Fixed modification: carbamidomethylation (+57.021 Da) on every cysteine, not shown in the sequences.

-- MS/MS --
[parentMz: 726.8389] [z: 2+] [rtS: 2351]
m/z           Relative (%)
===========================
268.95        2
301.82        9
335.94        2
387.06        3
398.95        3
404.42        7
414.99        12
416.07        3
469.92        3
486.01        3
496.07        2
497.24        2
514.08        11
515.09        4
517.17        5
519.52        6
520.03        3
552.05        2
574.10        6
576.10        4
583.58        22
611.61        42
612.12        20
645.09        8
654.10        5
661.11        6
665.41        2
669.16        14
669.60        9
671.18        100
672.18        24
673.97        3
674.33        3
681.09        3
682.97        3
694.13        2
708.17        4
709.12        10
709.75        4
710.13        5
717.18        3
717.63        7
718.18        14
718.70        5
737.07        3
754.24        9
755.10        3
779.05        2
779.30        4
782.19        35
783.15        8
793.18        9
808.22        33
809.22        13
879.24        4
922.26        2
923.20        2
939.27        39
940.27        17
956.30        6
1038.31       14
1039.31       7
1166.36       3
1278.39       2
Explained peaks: 671.18 = y6, 611.61 = y11^2, 939.27 = y8, 782.19 = b7, 808.22 = y7, 672.18 = y6+i, 940.27 = y8+i, 1038.31 = y9, 669.16 = y12^2, 809.22 = y7+i, 414.99 = b4, 514.08 = b5, 301.82 = b3, 754.24 = a7, 783.15 = b7+i, 645.09 = b6, 1039.31 = y9+i, 574.10 = y5, 517.17 = y4, 654.10 = y6-NH3, 576.10 = y10^2, 879.24 = b8, 515.09 = b5+i, 387.06 = a4, 416.07 = b4+i, 486.01 = a5, 1278.39 = b12, 496.07 = b5-H2O, 922.26 = y8-NH3
Ranking:
1. DDALVMHPGPMNR (high)
Modifications: none
Chemical formula: C60H97N19O19S2
Bonds covered: 10 of 12
Neutral mass: 1451.663 Da
Order taken from the database: P10-N12

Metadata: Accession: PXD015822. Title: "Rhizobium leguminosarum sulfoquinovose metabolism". Sample species: Rhizobium cf. leguminosarum. Sample details: material: whole cell lysate; treatment: sulfoquinovose. Peptides were generated by digestion with trypsin. How were the spectra acquired? On LTQ Orbitrap Elite, using CID. MS2 resolution: low (0.5 m/z tolerance).